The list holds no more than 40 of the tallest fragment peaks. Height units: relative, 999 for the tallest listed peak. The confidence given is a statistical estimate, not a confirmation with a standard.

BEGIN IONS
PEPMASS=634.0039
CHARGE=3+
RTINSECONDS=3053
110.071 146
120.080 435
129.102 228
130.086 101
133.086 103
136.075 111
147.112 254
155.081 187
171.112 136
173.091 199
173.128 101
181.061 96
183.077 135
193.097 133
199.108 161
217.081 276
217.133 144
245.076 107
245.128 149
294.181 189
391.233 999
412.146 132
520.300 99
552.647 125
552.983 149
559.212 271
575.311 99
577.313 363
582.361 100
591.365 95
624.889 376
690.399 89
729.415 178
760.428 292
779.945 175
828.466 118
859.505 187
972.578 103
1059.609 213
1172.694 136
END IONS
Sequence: DEPTGEVLSLVGKLEGTR 0.99
Monoisotopic mass: 1898.9949 Da | Intensity explained: 26% | Bond coverage: 8 of 17 | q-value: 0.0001 | From protein: U5 small nuclear ribonucleoprotein 200 kDa helicase (SNRNP200, O75643) | Location: 34-51 | Protein's organism: Homo sapiens
What each peak is:
760.428 y7
217.081 a2
1059.609 y10
729.415 y14++
779.945 y15++
552.983 y16+++ isotope
1172.694 y11
552.647 y16+++
828.466 y16++
245.076 b2
972.578 y9
575.311 y5

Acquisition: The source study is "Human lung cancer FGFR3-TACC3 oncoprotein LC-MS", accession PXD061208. Species: Homo sapiens. The sample: strain: A549; material: cell lysate immunoprecipitate; genotype: FGFR3 overexpression; extract: anti-FLAG immunoprecipitation. Digested with trypsin. Note that the data were acquired on Orbitrap Exploris 480 with HCD fragmentation.